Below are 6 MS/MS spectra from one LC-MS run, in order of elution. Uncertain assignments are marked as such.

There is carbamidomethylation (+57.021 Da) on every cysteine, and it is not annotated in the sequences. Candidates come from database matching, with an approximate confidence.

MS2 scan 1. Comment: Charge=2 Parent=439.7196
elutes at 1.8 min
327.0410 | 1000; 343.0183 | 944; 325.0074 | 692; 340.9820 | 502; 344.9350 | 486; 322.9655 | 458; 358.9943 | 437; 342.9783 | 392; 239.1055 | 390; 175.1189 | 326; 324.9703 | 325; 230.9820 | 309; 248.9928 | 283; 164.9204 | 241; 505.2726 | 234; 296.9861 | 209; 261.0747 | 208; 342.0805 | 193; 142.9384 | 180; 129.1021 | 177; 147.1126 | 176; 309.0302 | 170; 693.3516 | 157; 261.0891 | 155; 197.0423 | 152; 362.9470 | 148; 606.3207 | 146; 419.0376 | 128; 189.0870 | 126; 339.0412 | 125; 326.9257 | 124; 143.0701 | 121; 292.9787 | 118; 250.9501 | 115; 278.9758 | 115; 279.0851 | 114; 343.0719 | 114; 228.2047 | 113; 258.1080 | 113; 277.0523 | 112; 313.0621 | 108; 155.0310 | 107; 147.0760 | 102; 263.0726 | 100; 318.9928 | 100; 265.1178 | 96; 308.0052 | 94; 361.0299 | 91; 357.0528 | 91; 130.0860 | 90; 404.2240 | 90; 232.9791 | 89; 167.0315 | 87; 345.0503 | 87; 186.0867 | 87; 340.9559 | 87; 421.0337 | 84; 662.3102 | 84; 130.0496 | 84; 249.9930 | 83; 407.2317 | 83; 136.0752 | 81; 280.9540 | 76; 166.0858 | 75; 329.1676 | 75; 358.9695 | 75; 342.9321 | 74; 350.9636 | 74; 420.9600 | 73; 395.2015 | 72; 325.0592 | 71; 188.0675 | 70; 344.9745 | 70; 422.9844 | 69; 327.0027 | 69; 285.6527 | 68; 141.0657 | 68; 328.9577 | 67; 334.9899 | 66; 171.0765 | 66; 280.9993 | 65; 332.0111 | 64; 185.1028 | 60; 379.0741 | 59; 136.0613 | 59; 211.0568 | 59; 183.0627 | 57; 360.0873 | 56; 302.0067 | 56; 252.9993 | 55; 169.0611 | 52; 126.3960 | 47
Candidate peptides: {"ANSTTTAGR": 0.90}
Mods: none | Precursor mass error: -0.8 ppm | Source protein: Bromodomain-containing protein 3 (BRD3, Q15059)
Marked peaks: 169.0611 [b_2-NH3]; 175.1189 [y_1]; 186.0867 [b_2]; 404.2240 [y_4]; 505.2726 [y_5]; 606.3207 [y_6]; 693.3516 [y_7]

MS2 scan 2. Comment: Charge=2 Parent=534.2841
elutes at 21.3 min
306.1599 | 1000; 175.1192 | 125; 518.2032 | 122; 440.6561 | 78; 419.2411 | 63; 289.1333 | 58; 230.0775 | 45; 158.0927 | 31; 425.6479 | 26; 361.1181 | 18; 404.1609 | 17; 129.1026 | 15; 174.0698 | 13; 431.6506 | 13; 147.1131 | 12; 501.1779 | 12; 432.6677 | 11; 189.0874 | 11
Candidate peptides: {"QSEAVHLQR": 0.60, "none of these": 0.40}
Marked peaks: 158.0927 [y_1-NH3]; 175.1192 [y_1]

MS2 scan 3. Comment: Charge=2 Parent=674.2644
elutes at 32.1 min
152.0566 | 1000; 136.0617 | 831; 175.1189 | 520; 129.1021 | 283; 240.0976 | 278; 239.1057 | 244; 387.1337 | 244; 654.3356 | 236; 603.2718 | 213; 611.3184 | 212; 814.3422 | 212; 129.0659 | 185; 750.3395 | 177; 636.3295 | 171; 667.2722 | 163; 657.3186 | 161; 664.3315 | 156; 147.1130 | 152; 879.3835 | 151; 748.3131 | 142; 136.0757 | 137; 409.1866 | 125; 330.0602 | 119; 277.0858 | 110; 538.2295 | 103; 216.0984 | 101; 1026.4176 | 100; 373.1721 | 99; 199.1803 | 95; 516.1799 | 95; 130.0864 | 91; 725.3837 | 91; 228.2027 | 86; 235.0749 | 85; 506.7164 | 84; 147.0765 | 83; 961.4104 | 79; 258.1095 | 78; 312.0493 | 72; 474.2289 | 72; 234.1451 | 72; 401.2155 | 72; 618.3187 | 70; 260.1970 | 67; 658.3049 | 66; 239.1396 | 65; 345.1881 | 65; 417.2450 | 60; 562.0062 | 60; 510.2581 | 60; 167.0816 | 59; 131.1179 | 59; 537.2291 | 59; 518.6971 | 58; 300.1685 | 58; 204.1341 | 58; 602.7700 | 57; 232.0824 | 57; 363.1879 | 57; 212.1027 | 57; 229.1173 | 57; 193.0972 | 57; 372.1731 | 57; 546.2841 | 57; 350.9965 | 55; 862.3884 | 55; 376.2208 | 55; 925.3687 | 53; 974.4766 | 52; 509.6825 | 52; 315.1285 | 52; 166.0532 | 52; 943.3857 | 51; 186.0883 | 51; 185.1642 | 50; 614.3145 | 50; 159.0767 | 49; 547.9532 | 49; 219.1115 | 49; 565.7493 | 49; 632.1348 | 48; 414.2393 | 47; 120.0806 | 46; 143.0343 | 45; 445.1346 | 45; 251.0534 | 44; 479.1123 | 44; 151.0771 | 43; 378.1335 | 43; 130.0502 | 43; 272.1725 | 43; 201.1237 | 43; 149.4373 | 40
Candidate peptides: {"EQM(ox)EFEESM(ox)R": 0.99}
Mods: oxidation on M3 and oxidation on M9 | Precursor mass error: +1.8 ppm | Source protein: Dedicator of cytokinesis protein 2 (DOCK2, Q92608)
Marked peaks: 120.0806 [imm. F]; 175.1189 [y_1]; 240.0976 [b_2-H2O]; 258.1095 [b_2]; 345.1881 [y_3-CH4SO]; 387.1337 [b_3-H2O]; 409.1866 [y_3]; 474.2289 [y_4-CH4SO]; 516.1799 [b_4-H2O]; 538.2295 [y_4]; 603.2718 [y_5-CH4SO]; 667.2722 [y_5]; 750.3395 [y_6-CH4SO]; 814.3422 [y_6]; 879.3835 [y_7-CH4SO]; 925.3687 [y_7-H2O]; 943.3857 [y_7]; 1026.4176 [y_8-CH4SO]

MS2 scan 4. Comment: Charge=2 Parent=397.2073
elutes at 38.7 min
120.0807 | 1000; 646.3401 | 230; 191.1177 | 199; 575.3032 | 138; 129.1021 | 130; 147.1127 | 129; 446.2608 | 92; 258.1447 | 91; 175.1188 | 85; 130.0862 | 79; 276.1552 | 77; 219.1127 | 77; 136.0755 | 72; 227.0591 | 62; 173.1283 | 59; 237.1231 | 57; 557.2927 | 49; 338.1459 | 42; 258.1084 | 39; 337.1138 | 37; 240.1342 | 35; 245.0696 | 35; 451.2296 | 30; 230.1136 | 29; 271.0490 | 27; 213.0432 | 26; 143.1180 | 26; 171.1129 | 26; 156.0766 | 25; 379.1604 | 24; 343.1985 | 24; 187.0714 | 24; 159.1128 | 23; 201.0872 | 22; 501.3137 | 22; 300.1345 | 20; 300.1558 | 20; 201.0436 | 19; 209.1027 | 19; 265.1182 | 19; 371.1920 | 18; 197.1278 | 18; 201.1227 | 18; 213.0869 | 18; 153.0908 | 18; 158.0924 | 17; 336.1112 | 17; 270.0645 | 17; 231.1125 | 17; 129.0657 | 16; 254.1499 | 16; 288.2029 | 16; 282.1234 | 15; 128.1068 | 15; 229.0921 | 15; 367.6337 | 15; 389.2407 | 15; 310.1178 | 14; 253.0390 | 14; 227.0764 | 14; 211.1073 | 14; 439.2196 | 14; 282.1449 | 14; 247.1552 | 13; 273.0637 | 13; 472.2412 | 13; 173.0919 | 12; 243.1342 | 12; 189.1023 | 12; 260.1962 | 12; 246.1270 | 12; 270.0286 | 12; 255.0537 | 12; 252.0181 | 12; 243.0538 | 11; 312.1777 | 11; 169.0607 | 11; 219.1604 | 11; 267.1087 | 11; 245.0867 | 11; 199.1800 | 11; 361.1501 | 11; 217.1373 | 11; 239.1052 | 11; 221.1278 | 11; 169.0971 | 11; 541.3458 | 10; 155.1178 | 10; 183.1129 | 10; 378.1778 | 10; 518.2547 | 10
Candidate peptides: {"FAEGLEK": 0.99}
Mods: none | Precursor mass error: -2.2 ppm | Source protein: Rho GTPase-activating protein 45 (ARHGAP45, Q92619)
Marked peaks: 120.0807 [imm. F]; 129.1021 [y_1-H2O]; 130.0862 [y_1-NH3]; 143.1180 [GL-CO internal]; 147.1127 [y_1]; 169.0607 [EG-H2O internal]; 171.1129 [GL internal]; 173.0919 [AE-CO internal]; 187.0714 [EG internal]; 191.1177 [a_2]; 201.0872 [AE internal]; 219.1127 [b_2]; 243.1342 [LE internal]; 258.1084 [AEG internal]; 258.1447 [y_2-H2O]; 276.1552 [y_2]; 282.1449 [EGL-H2O internal]; 300.1558 [EGL internal]; 371.1920 [AEGL internal]; 389.2407 [y_3]; 446.2608 [y_4]; 557.2927 [y_5-H2O]; 575.3032 [y_5]; 646.3401 [y_6]

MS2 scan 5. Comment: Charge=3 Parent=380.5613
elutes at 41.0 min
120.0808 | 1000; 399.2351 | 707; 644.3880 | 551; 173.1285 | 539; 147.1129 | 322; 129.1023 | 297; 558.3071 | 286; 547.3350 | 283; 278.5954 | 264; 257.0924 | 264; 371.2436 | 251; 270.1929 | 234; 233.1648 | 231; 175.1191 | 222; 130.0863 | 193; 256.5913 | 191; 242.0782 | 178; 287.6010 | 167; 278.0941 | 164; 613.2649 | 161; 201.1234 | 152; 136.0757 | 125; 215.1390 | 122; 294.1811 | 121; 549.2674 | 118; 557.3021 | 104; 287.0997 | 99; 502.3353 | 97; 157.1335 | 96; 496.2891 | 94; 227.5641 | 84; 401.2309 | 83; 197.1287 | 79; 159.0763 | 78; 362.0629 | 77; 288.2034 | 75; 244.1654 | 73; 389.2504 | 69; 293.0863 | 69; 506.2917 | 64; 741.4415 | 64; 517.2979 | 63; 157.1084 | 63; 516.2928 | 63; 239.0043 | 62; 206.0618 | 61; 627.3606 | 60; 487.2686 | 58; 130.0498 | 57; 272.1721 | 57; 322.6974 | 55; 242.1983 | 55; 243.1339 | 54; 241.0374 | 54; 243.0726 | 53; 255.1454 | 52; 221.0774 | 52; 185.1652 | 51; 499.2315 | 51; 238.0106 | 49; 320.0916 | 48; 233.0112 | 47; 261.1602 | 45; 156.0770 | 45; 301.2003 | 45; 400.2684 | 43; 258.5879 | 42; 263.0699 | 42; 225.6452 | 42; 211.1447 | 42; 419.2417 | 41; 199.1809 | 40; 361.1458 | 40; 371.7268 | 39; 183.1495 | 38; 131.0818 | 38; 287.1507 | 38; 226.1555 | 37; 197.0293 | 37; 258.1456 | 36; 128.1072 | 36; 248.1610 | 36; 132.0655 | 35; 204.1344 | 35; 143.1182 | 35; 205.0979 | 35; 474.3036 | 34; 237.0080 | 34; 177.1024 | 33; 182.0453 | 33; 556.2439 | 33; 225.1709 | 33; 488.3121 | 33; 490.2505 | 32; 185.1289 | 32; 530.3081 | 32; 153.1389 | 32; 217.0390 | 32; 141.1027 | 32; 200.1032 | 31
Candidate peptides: {"RLEPPFRPK": 0.99}
Mods: none | Precursor mass error: +0.8 ppm | Source protein: Protein kinase C delta type (PRKCD, Q05655)
Marked peaks: 120.0808 [imm. F]; 129.1023 [y_1-H2O]; 130.0863 [y_1-NH3]; 147.1129 [y_1]; 226.1555 [y_2-H2O]; 242.1983 [a_2]; 244.1654 [y_2]; 270.1929 [b_2]; 322.6974 [y_5(2+)]; 371.2436 [a_3]; 399.2351 [b_3]; 400.2684 [y_3]; 401.2309 [PFR internal]; 496.2891 [b_4]; 530.3081 [y_4-NH3]; 547.3350 [y_4]; 627.3606 [y_5-NH3]; 644.3880 [y_5]; 741.4415 [y_6]

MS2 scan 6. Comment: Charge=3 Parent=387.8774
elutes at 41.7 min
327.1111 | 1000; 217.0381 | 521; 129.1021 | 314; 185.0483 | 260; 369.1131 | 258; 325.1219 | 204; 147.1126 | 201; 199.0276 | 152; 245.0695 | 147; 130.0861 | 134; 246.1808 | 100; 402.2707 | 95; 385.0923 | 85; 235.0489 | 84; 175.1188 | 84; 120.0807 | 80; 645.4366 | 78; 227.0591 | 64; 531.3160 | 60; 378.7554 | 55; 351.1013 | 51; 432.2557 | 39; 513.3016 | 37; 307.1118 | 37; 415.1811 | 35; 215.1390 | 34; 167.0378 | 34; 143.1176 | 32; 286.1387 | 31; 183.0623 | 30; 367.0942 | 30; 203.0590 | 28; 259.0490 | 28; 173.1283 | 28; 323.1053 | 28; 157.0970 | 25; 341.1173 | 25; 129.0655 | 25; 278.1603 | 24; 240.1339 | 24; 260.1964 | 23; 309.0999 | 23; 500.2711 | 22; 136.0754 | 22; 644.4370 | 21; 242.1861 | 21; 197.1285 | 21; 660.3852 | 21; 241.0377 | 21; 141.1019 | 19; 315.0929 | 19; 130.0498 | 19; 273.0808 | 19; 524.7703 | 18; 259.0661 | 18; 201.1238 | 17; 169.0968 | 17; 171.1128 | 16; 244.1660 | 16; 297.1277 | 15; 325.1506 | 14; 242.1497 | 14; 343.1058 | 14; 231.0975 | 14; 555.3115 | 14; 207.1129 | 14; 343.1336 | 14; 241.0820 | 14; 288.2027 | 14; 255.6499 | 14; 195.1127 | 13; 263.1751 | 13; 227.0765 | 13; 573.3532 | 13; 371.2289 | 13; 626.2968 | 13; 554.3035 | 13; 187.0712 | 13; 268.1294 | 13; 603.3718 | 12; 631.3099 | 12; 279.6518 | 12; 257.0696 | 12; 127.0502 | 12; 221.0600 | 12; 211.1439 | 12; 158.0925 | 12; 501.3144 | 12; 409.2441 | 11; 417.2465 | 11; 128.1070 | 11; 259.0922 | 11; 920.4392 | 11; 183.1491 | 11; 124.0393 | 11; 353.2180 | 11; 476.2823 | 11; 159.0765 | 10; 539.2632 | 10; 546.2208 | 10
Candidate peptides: {"LKEEMEGVVK": 0.90}
Mods: none | Precursor mass error: -0.6 ppm | Source protein: Serine/threonine-protein kinase TBK1 (TBK1, Q9UHD2)
Marked peaks: 129.1021 [y_1-H2O]; 130.0861 [y_1-NH3]; 147.1126 [y_1]; 173.1283 [y_3(2+)]; 242.1861 [b_2]; 246.1808 [y_2]; 353.2180 [b_3-H2O]; 371.2289 [b_3]; 402.2707 [y_4]; 500.2711 [b_4]; 513.3016 [y_5-H2O]; 524.7703 [y_9(2+)]; 531.3160 [y_5]; 631.3099 [b_5]; 920.4392 [y_8]

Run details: The sample material stems from Homo sapiens. The study asks how acute myeloid leukemia cells become resistant to venetoclax and gilteritinib, with RAS pathway stimulation as the suspected cause. Kinome profiling by multiplexed kinase inhibitor bead enrichment compared MOLM-14 cells with wild type or G12C-mutant NRAS, either treatment-naive or venetoclax resistant. The sample: strain: MOLM-14; material: cells; genotype: NRAS G12C; extract: multiplexed kinase inhibitor bead enrichment. Digestion enzyme: trypsin. Spectra were acquired by HCD fragmentation; the instrument was Q Exactive HF.